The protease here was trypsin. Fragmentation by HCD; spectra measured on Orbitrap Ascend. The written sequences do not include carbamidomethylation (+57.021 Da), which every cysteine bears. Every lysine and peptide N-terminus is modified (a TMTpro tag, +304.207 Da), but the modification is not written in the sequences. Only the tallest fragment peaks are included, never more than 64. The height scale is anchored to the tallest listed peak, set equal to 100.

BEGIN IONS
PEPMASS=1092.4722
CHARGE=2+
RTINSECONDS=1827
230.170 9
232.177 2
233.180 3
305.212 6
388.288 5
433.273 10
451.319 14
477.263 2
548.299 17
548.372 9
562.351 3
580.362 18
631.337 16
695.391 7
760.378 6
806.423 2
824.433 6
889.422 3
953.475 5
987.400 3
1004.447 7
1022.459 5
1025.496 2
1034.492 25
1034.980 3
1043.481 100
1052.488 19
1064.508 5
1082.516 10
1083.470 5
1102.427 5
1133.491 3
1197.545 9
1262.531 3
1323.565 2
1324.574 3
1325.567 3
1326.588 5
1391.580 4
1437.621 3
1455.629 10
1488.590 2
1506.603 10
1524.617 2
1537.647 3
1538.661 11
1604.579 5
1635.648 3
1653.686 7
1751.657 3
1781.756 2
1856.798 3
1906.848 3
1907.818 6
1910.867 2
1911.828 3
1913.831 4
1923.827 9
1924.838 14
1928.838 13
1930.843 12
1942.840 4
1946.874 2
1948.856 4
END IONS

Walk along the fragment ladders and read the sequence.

The precursor at m/z 1092.4722, charge 2+, has a neutral mass of 2182.930 Da.

y ions in order from the C-terminus, measured from water plus a proton (19.018):
y1 451.319: +432.301 = K(+304.21)
y2 580.362: +129.043 = E
y3 695.391: +115.029 = D
y4 824.433: +129.042 = E
y5 953.475: +129.042 = E
y6 1082.516: +129.041 = E
y7 1197.545: +115.029 = D
y8 1326.588: +129.043 = E
y9 1455.629: +129.041 = E
y ion 1751.657: +296.028 = an unresolved gap
Last y ion to whole peptide (MH+): 432.28 = Q with the terminal +304.21

b-ion ladder, read starting at the N-terminus, from a single proton (1.007):
b1 433.273: +432.266 = Q with the terminal +304.21
b2 548.299: +115.026 = D
b ion 987.400: +439.101 = an unresolved gap
b ion 1102.427: +115.027 = D
b ion 1604.579: +502.152 = an unresolved gap
Last b ion to MH+ minus water: 561.35 = a gap that fits E + K(+304.21) (order open)

Between the cleavages of b 548.299 and y 1455.629, by the precursor mass: 181.02 = T(+79.97)

This spectrum was matched to QDT[Phospho]EEDEEEDEK, which has a computed mass of 2182.929 Da.

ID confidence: 99%
Assignments: y1 (451.319), y2 (580.362), y3 (695.391), y4 (824.433), y5 (953.475), y6 (1082.516), y7 (1197.545), y8 (1326.588), y9 (1455.629), y11 (1751.657), b1 (433.273), b2 (548.299), b5 (987.400), b6 (1102.427), b10 (1604.579), y2-H2O (562.351), y4-H2O (806.423), y6-H2O (1064.508), y9-H2O (1437.621), y10-H3PO4 (1538.661), y11-H3PO4 (1653.686), b3-H3PO4 (631.337), b4-H3PO4 (760.378), b5-H3PO4 (889.422), b6-H3PO4 (1004.447), b7-H3PO4 (1133.491), b8-H3PO4 (1262.531), b9-H3PO4 (1391.580), b10-H3PO4 (1506.603), b11-H3PO4 (1635.648), precursor-H3PO4²⁺ (1043.481), precursor-H2O²⁺ (1083.470), whole tag (305.212)